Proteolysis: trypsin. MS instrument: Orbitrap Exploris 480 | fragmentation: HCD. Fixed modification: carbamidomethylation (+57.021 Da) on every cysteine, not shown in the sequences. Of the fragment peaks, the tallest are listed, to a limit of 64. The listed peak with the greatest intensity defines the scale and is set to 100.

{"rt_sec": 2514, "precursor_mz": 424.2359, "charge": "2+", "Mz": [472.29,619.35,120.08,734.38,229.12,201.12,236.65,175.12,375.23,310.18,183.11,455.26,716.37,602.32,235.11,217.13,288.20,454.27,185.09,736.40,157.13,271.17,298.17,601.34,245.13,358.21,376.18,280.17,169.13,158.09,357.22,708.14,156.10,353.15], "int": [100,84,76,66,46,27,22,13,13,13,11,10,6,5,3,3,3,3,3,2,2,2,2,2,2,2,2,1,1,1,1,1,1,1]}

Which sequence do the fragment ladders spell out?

Charge 2+ and m/z 424.2359 put the neutral mass of the precursor at 846.457 Da.

Reading from the C-terminal end, the y series starts at water plus a proton (19.018):
y1 175.12: +156.10 = R
y2 288.20: +113.08 = L/I
y3 375.23: +87.03 = S
y4 472.29: +97.06 = P
y5 619.35: +147.06 = F
y6 734.38: +115.03 = D
Spacing between the final y ion and MH+: 113.08 = L/I

For the b series, read from the N-terminus and start from a proton (1.007):
b2 229.12: +228.11 = maybe D + L/I, or E + V, or M + P; order not shown
b3 376.18: +147.06 = F

The assignment is IDFPSLR, and calculation gives its mass as 846.460 Da. Note that the steps do not separate L from I.

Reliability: very strong
Explained peaks:
ion	m/z
y1+ +R	175.12
y2+ +L	288.20
y3+ +S	375.23
y4+ +P	472.29
y4++	236.65
y5+ +F	619.35
y5++	310.18
y6+ +D	734.38
b2+ +ID	229.12
b3+ +F	376.18
y1-NH3+	158.09
y2-NH3+	271.17
y3-H2O+	357.22
y3-NH3+	358.21
y4-H2O+	454.27
y4-NH3+	455.26
y5-H2O+	601.34
y6-H2O+	716.37
a2+	201.12
internal PS	185.09
internal FP-CO	217.13
internal FP	245.13
internal PSL	298.17
immonium F	120.08